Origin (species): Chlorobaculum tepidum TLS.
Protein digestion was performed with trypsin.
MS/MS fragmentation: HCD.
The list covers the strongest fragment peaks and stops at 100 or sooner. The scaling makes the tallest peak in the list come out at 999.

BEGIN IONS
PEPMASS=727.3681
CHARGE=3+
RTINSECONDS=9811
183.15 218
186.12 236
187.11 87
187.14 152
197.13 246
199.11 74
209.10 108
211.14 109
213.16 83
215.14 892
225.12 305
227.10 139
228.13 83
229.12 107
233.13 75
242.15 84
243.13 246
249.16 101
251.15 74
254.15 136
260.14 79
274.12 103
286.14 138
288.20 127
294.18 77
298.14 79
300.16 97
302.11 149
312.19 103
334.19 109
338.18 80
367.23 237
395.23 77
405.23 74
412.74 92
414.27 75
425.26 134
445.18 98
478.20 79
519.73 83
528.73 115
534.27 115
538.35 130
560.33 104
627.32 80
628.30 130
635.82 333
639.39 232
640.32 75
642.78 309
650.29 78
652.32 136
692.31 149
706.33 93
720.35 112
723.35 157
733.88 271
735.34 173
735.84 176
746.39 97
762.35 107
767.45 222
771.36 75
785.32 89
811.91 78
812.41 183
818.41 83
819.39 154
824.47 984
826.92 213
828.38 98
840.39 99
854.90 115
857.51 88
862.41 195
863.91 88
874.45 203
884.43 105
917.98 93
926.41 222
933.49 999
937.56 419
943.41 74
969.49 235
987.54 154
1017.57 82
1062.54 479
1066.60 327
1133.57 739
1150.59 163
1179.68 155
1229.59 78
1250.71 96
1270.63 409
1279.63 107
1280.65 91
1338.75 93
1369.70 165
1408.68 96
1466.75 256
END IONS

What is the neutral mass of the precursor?
2179.082 Da. Working: subtract the proton mass 1.00728 from the m/z, then multiply by 3.

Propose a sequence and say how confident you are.
ELGIDWPVHAEPLAWQYR (0.99)

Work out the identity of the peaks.
y7 (933.49), a2 (215.14), y9 (1133.57), y8 (1062.54), y10 (1270.63), y10^2 (635.82), b2-H2O (225.12), y12^2 (733.88), y12 (1466.75), b2 (243.13), y16^2 (969.49), y13^2 (826.92), y11 (1369.70), y5 (723.35), internal-GID (286.14), y4 (652.32), internal-PVHAE (534.27), internal-PVH (334.19), y14^2 (884.43), b3 (300.16), y5-NH3 (706.33), y13-NH3^2 (818.41), y2 (338.18), internal-AEP (298.14), b11-H2O (1229.59), b4-H2O (395.23), internal-PVHA (405.23)
Likely co-fragmented peptide: GKPEAM[Oxidation]PEHFTIDVSALELGQTLHIR/4 at m/z 727.13, with b2 (186.12), y2 (288.20), y3 (425.26), y4 (538.35), y5 (639.39), y6 (767.45), y7 (824.47), y8 (937.56), y9 (1066.60), y10 (1179.68), y11 (1250.71)